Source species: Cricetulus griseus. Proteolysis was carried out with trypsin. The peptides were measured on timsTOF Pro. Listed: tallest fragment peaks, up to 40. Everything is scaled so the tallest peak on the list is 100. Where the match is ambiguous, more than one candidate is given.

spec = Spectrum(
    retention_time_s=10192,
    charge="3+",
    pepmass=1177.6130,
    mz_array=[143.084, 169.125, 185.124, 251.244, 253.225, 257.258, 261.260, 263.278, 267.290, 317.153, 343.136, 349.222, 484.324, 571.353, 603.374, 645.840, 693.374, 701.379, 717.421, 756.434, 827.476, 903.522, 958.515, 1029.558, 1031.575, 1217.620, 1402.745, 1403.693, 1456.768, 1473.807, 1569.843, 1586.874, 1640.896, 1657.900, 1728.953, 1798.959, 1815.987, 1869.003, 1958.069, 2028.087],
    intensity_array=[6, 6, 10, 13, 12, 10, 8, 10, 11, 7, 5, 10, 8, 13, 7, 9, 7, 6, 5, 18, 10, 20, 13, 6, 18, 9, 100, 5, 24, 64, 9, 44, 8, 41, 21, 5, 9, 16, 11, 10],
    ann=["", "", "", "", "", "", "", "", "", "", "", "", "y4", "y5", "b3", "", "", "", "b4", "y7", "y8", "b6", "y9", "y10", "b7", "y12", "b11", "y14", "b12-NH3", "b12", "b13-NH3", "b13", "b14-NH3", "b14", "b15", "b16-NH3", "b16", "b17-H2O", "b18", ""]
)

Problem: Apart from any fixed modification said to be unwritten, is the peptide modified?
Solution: Yes, list a TMTpro tag on the N-terminus.

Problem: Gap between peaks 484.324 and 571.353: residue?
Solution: The residue mass of serine (S) is 87.032, which matches the gap of 87.029.

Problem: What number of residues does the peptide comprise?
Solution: The peptide is 34 residues long.

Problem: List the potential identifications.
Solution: [TMTpro]-QAVNSVQSGNLALAASAAAVDAGMAMAGQSPVLR, near certain

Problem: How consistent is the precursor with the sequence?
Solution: Taking 1177.6175 as the calculated m/z, the error equals -3.8 ppm.

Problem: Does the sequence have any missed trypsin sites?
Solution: No site was missed.

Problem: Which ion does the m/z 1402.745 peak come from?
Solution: mz=1402.745; ion=b11; description=the first 11 residues (QAVNSVQSGNL), charge 1+